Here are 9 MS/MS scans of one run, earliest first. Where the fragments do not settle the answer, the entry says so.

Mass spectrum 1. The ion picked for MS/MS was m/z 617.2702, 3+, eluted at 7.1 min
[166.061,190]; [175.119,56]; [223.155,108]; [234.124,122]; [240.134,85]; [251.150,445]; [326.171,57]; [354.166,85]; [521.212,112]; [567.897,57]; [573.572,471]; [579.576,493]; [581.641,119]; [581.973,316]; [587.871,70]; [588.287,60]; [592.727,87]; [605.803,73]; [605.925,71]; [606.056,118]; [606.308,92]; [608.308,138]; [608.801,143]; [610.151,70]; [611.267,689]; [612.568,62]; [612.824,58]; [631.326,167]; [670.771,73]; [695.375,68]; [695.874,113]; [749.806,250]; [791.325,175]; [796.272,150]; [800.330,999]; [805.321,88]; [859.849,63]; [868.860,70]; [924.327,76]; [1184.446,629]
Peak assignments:
* 175.119 = y1+
* 521.212 = y4+
* 796.272 = y6+
* 924.327 = y7+
* 1184.446 = y9+
* 592.727 = y9++
* 749.806 = y12++
* 800.330 = y13++
* 868.860 = y14++
* 579.576 = y14+++
* 251.150 = b2+
* 791.325 = y13-H2O++
* 859.849 = y14-H2O++
* 223.155 = a2+
* 611.267 = p-H2O+++
Possible peptides:
1) IHTGEKPYQC(cam)DEC(cam)GR [secure, 99%]

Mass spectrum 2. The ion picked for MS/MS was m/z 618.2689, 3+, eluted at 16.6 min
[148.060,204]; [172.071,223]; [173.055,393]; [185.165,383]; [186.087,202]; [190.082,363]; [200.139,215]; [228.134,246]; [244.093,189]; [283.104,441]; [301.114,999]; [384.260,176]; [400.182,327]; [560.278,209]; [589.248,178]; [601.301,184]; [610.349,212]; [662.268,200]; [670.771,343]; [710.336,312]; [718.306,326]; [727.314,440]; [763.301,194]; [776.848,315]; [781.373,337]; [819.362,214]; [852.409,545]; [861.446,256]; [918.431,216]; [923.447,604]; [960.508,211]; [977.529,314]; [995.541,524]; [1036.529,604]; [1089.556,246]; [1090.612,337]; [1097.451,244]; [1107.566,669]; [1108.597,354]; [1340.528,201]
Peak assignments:
* 148.060 = y1+
* 1097.451 = y9+
* 1340.528 = y11+
* 670.771 = y11++
* 727.314 = y12++
* 776.848 = y13++
* 173.055 = b2+
* 301.114 = b3+
* 400.182 = b4+
* 763.301 = y6-H2O+
* 718.306 = y12-H2O++
* 283.104 = b3-H2O+
Possible peptides:
1) DGQVINETSQH(ox)HDDLE [outside chance, 20%]
2) DGQVINETSQHH(ox)DDLE [outside chance, 20%]
These differ only in where the modification sits.

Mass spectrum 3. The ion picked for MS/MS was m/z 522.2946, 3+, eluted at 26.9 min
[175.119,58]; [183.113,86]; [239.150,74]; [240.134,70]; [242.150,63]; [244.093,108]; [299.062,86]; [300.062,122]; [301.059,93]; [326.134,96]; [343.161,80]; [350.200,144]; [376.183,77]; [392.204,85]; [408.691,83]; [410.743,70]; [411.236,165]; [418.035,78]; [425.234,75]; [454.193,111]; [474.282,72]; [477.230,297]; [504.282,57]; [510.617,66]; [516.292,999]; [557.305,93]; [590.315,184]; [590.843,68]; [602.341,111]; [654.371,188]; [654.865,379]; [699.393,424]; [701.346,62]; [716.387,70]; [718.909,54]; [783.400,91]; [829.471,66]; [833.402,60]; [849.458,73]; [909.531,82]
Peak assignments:
* 175.119 = y1+
* 474.282 = y3+
* 602.341 = y4+
* 699.393 = y5+
* 350.200 = y5++
* 909.531 = y7+
* 654.865 = y10++
* 718.909 = y11++
* 239.150 = b2-H2O+
* 240.134 = b2-NH3+
* 849.458 = b7-NH3+
* 425.234 = b7-NH3++
* 516.292 = p-H2O+++
* 244.093 = int QN(deam)
Possible peptides:
1) QKQN(deam)RPIPQWIR [favoured, 65%]
2) QKQ(deam)NRPIPQWIR [outside chance, 30%]
These differ only in where the modification sits.

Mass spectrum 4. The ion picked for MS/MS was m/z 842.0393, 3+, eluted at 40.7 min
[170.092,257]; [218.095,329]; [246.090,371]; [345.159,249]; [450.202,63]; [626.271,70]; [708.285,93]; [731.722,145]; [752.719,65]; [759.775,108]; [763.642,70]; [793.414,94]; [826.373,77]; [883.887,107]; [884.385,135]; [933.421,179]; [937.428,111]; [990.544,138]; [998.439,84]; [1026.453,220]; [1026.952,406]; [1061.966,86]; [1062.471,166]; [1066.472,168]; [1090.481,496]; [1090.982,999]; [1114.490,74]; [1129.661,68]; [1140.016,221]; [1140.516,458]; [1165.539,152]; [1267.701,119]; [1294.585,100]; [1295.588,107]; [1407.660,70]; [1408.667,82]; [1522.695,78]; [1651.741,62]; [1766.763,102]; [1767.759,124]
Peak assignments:
* 450.202 = y3+
* 708.285 = y5+
* 937.428 = y7+
* 1066.472 = y8+
* 1165.539 = y9+
* 1294.585 = y10+
* 1407.660 = y11+
* 1522.695 = y12+
* 1651.741 = y13+
* 826.373 = y13++
* 1766.763 = y14+
* 883.887 = y14++
* 933.421 = y15++
* 1026.453 = y17++
* 1061.966 = y18++
* 1090.481 = y19++
* 1140.016 = y20++
* 246.090 = b2+
* 345.159 = b3+
* 218.095 = a2+
* 884.385 = y14++ isotope
* 1026.952 = y17++ isotope
* 1062.471 = y18++ isotope
* 1090.982 = y19++ isotope
* 1140.516 = y20++ isotope
* 1295.588 = y10+ isotope
* 1408.667 = y11+ isotope
* 1767.759 = y14+ isotope
Possible peptides:
1) NMVGAGEVDEDLEVETKEEC(cam)E(me)K [favoured, 70%]
2) NMVGAGEVDEDLEVETKEEC(cam)EK(me) [outside chance, 10%]
These differ only in where the modification sits.

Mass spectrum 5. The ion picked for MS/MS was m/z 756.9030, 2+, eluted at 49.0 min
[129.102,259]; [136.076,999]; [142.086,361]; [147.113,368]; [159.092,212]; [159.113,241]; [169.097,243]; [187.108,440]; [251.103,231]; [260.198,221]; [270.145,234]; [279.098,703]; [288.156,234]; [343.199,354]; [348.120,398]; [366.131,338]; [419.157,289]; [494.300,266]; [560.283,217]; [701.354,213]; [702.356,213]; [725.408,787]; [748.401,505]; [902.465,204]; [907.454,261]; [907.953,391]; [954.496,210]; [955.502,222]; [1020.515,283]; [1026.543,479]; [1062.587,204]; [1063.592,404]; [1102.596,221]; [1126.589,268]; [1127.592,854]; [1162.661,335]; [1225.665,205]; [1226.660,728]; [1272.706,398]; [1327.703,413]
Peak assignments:
* 147.113 = y1+
* 260.198 = y2+
* 494.300 = y4+
* 954.496 = y8+
* 1126.589 = y10+
* 1225.665 = y11+
* 288.156 = b2+
* 129.102 = y1-H2O+
* 1062.587 = y10-CH4SO+
* 270.145 = b2-H2O+
* 159.113 = a1+
* 748.401 = p-NH3++
* 136.076 = imm(Y)
* 955.502 = y8+ isotope
Possible peptides:
1) K(cm)TVTAM(ox)DVVYALK [favoured, 75%]

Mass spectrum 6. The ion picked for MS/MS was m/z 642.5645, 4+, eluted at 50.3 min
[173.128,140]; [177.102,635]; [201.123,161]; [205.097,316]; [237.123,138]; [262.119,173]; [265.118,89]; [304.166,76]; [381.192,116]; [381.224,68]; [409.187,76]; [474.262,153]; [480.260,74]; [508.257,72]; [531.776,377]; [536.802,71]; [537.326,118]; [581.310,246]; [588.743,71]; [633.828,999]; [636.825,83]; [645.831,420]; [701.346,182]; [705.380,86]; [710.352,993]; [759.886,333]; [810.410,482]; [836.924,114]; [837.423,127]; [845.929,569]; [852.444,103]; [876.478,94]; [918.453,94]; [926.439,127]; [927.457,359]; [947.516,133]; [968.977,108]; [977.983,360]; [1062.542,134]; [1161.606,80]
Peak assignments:
* 381.224 = y3+
* 537.326 = y4+
* 633.828 = y11++
* 205.097 = b2+
* 262.119 = b3+
* 409.187 = b4+
* 508.257 = b5+
* 705.380 = y6-NH3+
* 926.439 = b9-H2O+
* 177.102 = a2+
* 381.192 = a4+
* 480.260 = a5+
* 304.166 = int GFV
Possible peptides:
1) GFGFVTYATVEEVDAAM(cam)NARPHK [outside chance, 20%]
2) GFGFVTYATVEEVD(cam)AAMNARPHK [outside chance, 10%]
These differ only in where the modification sits.

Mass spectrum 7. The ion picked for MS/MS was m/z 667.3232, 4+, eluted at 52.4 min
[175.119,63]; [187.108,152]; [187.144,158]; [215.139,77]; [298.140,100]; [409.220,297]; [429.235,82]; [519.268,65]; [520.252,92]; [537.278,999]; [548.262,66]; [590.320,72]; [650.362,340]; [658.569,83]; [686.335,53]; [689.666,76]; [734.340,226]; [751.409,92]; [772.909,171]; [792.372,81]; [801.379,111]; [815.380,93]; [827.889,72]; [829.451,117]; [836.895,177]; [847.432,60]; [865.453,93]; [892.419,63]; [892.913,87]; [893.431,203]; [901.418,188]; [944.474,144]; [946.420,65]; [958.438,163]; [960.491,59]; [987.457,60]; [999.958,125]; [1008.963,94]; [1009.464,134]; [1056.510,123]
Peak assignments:
* 175.119 = y1+
* 409.220 = y3+
* 537.278 = y4+
* 650.362 = y5+
* 751.409 = y6+
* 865.453 = y7+
* 429.235 = b3+
* 686.335 = b5+
* 815.380 = b6+
* 946.420 = b7+
* 801.379 = b12++
* 836.895 = b13++
* 901.418 = b14++
* 958.438 = b15++
* 1008.963 = b16++
* 519.268 = y4-H2O+
* 520.252 = y4-NH3+
* 298.140 = b2-H2O+
* 792.372 = b12-H2O++
* 827.889 = b13-H2O++
* 892.419 = b14-H2O++
* 999.958 = b16-H2O++
* 187.144 = int TL-CO
* 215.139 = int TL
* 892.913 = b14-H2O++ isotope
* 1009.464 = b16++ isotope
Possible peptides:
1) EK(cm)LQEEMLQREEAENTLQSFR [favoured, 70%]

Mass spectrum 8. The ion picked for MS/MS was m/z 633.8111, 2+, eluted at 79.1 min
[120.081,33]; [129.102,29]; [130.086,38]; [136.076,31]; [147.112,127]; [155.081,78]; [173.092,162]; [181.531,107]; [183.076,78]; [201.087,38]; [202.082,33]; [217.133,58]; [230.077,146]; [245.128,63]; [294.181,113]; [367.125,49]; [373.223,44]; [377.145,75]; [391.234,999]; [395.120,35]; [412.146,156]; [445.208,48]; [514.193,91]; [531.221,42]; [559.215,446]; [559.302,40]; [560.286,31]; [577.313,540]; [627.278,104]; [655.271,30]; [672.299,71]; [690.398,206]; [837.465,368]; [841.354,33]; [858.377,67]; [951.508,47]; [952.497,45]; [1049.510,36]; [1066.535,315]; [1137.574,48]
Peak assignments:
* 147.112 = y1+
* 294.181 = y2+
* 391.234 = y3+
* 577.313 = y4+
* 690.398 = y5+
* 837.465 = y6+
* 951.508 = y7+
* 1066.535 = y8+
* 1137.574 = y9+
* 201.087 = b2+
* 129.102 = y1-H2O+
* 130.086 = y1-NH3+
* 373.223 = y3-H2O+
* 559.302 = y4-H2O+
* 560.286 = y4-NH3+
* 1049.510 = y8-NH3+
* 183.076 = b2-H2O+
* 412.146 = b4-H2O+
* 559.215 = b5-H2O+
* 672.299 = b6-H2O+
* 858.377 = b7-H2O+
* 173.092 = a2+
* 202.082 = int N(deam)N-CO
* 217.133 = int PF-CO
* 230.077 = int N(deam)N
* 245.128 = int PF
* 377.145 = int N(deam)NF
* 120.081 = imm(F)
Possible peptides:
1) EAN(deam)NFLWPFK [uncertain, 50%]
2) EANN(deam)FLWPFK [uncertain, 45%]
These differ only in where the modification sits.

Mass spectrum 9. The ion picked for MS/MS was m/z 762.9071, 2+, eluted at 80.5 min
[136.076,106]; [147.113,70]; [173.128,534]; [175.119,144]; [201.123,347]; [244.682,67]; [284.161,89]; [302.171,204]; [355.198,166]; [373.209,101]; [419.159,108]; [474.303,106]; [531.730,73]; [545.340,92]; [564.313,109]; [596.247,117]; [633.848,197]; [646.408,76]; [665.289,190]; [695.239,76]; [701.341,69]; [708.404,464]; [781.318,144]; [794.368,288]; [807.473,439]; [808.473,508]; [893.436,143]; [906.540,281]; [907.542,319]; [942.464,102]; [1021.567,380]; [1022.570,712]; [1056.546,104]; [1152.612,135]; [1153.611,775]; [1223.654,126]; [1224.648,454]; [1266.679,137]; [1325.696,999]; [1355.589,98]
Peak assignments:
* 175.119 = y1+
* 474.303 = y3+
* 545.340 = y4+
* 708.404 = y5+
* 807.473 = y6+
* 906.540 = y7+
* 1021.567 = y8+
* 1152.612 = y9+
* 1223.654 = y10+
* 201.123 = b2+
* 302.171 = b3+
* 373.209 = b4+
* 284.161 = b3-H2O+
* 355.198 = b4-H2O+
* 173.128 = a2+
* 419.159 = int TAMD
* 136.076 = imm(Y)
* 907.542 = y7+ isotope
Possible peptides:
1) TVTAMDVVYALK(cm)R [favoured, 75%]

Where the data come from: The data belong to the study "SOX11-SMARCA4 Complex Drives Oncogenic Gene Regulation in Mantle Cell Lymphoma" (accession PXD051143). Organism: Homo sapiens. Recorded for this sample: strain: JVM2; material: nuclear protein extract; genotype: BioID2 only (control); treatment: doxycycline 0.1 ug/mL and biotin 50 uM; time: 24 h; extract: streptavidin pull-down of biotinylated proteins. Proteins were proteolysed with trypsin. Run on Orbitrap Fusion Lumos, fragmented with HCD.